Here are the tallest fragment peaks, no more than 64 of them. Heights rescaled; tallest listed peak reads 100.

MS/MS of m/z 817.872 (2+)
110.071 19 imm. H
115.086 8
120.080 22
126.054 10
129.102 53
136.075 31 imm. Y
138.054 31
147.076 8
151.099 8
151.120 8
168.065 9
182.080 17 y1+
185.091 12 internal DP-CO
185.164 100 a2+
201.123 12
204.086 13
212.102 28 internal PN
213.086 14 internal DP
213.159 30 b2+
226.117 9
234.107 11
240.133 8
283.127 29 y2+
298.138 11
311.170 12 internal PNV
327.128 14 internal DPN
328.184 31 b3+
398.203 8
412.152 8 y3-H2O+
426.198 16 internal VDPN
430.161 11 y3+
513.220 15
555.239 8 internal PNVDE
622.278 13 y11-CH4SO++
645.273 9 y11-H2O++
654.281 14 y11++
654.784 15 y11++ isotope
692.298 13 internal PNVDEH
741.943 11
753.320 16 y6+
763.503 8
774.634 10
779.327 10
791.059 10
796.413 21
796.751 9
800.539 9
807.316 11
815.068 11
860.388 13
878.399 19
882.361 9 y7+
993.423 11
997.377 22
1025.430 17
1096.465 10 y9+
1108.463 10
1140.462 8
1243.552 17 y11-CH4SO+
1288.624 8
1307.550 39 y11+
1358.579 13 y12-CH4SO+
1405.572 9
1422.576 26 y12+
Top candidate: IVDPNVDEHSVM[Oxidation]TY
Match confidence: near certain, 99%
Modifications: oxidation on M12; Explained intensity: 55%; Bonds covered: 8 of 13; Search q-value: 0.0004; Measured neutral mass: 1633.729 Da

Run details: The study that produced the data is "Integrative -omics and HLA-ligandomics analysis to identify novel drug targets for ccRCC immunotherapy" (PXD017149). Derived from Homo sapiens. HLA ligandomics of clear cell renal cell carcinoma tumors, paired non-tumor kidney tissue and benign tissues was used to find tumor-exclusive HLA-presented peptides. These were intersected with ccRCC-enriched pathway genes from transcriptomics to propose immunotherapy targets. Sample conditions: material: tumor tissue; clinical group: clear cell renal cell carcinoma; extract: HLA class II peptides (Tü39 and L243 immunoprecipitation). A protease was not used on the sample before the peptides were measured. Data were collected with HCD fragmentation on LTQ Orbitrap.